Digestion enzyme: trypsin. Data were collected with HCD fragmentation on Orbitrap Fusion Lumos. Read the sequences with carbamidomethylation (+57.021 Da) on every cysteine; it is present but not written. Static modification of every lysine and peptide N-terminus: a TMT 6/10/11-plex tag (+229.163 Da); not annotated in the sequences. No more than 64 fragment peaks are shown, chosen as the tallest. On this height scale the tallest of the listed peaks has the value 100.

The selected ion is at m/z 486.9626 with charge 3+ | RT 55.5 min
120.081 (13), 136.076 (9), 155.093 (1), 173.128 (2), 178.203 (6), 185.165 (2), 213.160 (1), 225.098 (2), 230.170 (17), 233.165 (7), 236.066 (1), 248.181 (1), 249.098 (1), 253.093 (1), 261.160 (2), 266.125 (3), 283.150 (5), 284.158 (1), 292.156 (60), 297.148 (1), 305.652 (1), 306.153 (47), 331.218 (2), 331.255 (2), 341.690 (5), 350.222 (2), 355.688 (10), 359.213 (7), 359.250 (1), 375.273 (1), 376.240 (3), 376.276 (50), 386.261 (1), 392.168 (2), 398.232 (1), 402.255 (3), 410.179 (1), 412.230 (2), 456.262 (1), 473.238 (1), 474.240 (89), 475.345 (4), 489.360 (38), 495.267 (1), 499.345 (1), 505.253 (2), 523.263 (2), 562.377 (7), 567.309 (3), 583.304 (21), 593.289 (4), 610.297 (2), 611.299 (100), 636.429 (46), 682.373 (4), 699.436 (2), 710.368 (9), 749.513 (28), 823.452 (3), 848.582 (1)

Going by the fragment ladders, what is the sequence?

Taking the precursor at m/z 486.9626 with its charge of 3+, we get a neutral mass of 1457.866 Da.

Stepping through the y ions from the C-terminus, beginning from water plus a proton (19.018):
y1 376.276: +357.258 = K(+229.16)
y2 489.360: +113.084 = L/I
y3 636.429: +147.069 = F
y4 749.513: +113.084 = L/I
y5 848.582: +99.069 = V
MH+ - last y ion: 610.29 = an unresolved gap

b series, read from the N-terminus, starting from a proton (1.007):
b1 359.213: +358.206 = E with the terminal +229.16
b2 474.240: +115.027 = D
b3 611.299: +137.059 = H
b4 710.368: +99.069 = V
b5 823.452: +113.084 = L/I
Last b ion to MH+ minus water: 617.41 = an unresolved gap

Record: peptide EDHVLFIK, matched; mass 1457.865 Da, calculated. Telling L from I takes more than these masses.

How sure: secure, 99%
Ion assignments:
- 120.081: imm F
- 185.165: internal-VL-CO
- 213.160: internal-VL
- 225.098: internal-DH-CO
- 230.170: whole tag
- 233.165: internal-LF-CO
- 253.093: internal-DH
- 261.160: internal-LF
- 297.148: b3-H2O(2+)
- 306.153: b3(2+)
- 331.218: a1
- 350.222: internal-HVL
- 355.688: b4(2+)
- 359.213: b1
- 359.250: y1-NH3
- 376.276: y1
- 412.230: b5(2+)
- 474.240: b2
- 489.360: y2
- 583.304: a3
- 593.289: b3-H2O
- 611.299: b3
- 636.429: y3
- 682.373: a4
- 710.368: b4
- 749.513: y4
- 823.452: b5
- 848.582: y5